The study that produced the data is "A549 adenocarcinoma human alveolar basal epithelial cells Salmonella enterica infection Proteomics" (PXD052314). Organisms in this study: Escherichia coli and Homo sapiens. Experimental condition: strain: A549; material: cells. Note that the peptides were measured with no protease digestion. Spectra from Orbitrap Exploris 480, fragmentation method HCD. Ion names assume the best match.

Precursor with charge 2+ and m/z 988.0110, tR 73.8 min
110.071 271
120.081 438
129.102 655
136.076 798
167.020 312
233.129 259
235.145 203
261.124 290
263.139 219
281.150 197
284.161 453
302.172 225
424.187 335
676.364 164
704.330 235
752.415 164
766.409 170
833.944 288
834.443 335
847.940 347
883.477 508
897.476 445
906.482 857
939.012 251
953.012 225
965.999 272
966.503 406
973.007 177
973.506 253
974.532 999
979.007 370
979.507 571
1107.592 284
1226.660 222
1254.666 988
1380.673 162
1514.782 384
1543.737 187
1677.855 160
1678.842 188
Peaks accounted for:
  281.150 y2 +VY
  704.330 y5 +PYY
  302.172 b3 +STI
  766.409 b12++
  847.940 b13++ +Y
  897.476 b14++ +V
  263.139 y2-H2O
  1380.673 y10-NH3
  1543.737 y11-NH3
  284.161 b3-H2O
  1107.592 b9-NH3
  1254.666 b10-NH3
  676.364 b11-NH3++
  1514.782 b12-NH3
  1677.855 b13-NH3
  979.007 parent-H2O++
  979.507 parent-NH3++
  233.129 internal-PY-CO
  261.124 internal-PY
  424.187 internal-PYY
  120.081 F immonium
  136.076 Y immonium
Best match: STILYSRRFFPYYVY (probable, 90%)
Modified residues: none; Formula: C98H135N21O23; Calculated monoisotopic mass: 1974.0040 Da; Precursor error: +1.8 ppm; Explained intensity: 54%; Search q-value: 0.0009; Source protein: Proteasome subunit beta type-1 (PSMB1, P20618); Species: Homo sapiens; Neutral mass: 1974.007 Da; Order not fixed by the main ion series: S1-I3, L4-F10, P11-Y12